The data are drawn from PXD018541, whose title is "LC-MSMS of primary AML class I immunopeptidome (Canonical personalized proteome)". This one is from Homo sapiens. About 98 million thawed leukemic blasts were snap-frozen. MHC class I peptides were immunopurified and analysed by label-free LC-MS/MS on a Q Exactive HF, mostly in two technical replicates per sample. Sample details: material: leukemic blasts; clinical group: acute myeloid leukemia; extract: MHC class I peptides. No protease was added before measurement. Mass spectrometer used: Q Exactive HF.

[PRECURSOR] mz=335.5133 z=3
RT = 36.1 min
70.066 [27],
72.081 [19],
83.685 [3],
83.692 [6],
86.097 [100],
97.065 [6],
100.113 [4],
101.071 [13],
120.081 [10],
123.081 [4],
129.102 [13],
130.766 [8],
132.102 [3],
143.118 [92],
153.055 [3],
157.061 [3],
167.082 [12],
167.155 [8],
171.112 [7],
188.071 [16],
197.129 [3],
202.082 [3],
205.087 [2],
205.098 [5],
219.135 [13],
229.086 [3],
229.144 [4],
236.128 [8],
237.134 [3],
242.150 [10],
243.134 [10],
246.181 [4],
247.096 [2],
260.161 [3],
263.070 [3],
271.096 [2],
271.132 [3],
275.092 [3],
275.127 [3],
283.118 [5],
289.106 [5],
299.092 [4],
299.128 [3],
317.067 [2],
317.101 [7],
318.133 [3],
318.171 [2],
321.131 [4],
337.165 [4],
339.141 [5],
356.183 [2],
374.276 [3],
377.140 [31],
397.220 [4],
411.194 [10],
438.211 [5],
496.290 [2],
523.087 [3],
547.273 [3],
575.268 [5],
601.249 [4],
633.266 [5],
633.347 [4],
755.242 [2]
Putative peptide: GLSNHVHQL
Match confidence: near certain, 99%
Precursor error: -1.8 ppm
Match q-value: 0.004
Order not shown by the fragments: G1-L2, S3-N4
Ions assigned: 72.081 imm V | 86.097 imm L/I | 101.071 imm Q | 132.102 y1 | 143.118 a2 | 171.112 b2 | 202.082 int. SN | 237.134 int. HV | 242.150 y2-H2O | 243.134 y2-NH3 | 260.161 y2 | 321.131 int. SNH-H2O | 339.141 int. SNH | 397.220 y3 | 438.211 int. SNHV | 496.290 y4 | 633.347 y5